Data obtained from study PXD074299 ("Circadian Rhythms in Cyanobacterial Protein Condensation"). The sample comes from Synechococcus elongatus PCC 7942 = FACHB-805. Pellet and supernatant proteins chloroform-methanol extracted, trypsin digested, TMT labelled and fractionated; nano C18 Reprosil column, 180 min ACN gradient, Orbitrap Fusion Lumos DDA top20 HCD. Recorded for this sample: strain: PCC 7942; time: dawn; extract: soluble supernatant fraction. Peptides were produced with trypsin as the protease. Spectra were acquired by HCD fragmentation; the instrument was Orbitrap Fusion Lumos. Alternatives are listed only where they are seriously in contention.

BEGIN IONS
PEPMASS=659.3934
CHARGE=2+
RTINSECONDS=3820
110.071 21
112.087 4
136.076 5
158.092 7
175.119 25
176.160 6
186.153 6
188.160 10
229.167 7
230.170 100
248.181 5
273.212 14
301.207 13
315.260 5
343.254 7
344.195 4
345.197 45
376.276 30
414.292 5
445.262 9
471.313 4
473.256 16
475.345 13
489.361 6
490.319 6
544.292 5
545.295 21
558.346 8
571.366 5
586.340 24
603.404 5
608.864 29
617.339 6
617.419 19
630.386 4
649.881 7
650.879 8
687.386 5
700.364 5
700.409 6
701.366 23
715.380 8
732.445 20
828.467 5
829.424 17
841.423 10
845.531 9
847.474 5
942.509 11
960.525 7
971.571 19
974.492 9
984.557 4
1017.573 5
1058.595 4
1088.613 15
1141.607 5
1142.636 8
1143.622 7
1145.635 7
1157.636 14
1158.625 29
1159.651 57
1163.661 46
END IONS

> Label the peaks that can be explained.
376.276	y1 +K(+229.16)
489.361	y2 +L
617.419	y3 +Q
732.445	y4 +D
845.531	y5 +I
345.197	b1 +(+229.16)-D
473.256	b2 +Q
586.340	b3 +I
701.366	b4 +D
829.424	b5 +Q
942.509	b6 +L
445.262	a2
558.346	a3
650.879	prec-17^2+
230.170	whole tag

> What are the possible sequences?
(+229.16)-DQIDQLK(+229.16) (confidence 99%)

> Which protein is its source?
DUF3084 domain-containing protein (Synpcc7942_0128, Q31S09), residues 174 to 180.

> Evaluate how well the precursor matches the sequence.
theoretical_mz=659.3926; error=+1.3 ppm.

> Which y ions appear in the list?
y1, y2, y3, y4 and y5.

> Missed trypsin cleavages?
Count: 0.